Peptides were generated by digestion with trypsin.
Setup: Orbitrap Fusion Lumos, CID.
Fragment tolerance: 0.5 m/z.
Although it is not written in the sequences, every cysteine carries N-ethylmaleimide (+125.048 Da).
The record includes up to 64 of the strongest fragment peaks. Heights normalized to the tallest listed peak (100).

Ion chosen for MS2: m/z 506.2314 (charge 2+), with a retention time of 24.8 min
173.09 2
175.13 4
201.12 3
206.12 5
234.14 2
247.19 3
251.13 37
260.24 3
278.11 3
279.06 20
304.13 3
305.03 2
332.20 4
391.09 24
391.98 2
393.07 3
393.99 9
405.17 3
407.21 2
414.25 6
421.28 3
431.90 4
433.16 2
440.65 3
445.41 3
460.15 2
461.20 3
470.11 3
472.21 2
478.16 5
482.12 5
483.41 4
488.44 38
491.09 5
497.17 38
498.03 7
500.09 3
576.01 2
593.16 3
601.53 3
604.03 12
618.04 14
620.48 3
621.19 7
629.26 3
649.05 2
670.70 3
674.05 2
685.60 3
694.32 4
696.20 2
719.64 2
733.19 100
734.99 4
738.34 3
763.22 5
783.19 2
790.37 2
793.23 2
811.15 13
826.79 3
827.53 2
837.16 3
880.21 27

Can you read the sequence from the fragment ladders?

The precursor is at m/z 506.2314, its charge is 2+, and its neutral mass is 1010.448 Da.

The y-ion series, read from the C-terminus, with a start of 19.018 (water plus a proton):
y1 175.13: +156.11 = R
y2 304.13: +129.00 = E
y3 391.09: +86.96 = S
y5 618.04: +226.95 = a gap consistent with A + R, or K/Q + V, or L/I + N
y6 733.19: +115.15 = D
y7 880.21: +147.02 = F
Remaining mass between the last y ion and MH+: 131.25 = M

The b-ion series, read from the N-terminus, with a start of 1.007 (one proton):
b2 279.06: +278.05 = a gap consistent with D + Y, or F + M, or M + M(+15.99)
b3 393.99: +114.93 = D
b5 621.19: +227.20 = a gap consistent with A + R, or K/Q + V, or L/I + N
b7 837.16: +215.97 = a gap consistent with D + T, or E + S
The last b ion falls 156.28 short of MH+ minus water, which corresponds to R

These singly charged ions give only part of the sequence: MFD{227.20}SER.

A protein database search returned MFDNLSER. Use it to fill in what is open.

The gap of 227.20 is NL, calculated 227.127.
Total: 1010.449 Da calculated, 1010.448 Da from the precursor.

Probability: 98%
Peak assignments: 175.13 = y1 +R; 304.13 = y2 +E; 391.09 = y3 +S; 618.04 = y5 +NL; 733.19 = y6 +D; 880.21 = y7 +F; 279.06 = b2 +MF; 393.99 = b3 +D; 621.19 = b5 +NL; 837.16 = b7 +SE; 491.09 = b4-17; 604.03 = b5-17; 251.13 = a2; 497.17 = prec-18^2+; 391.98 = y3 M+1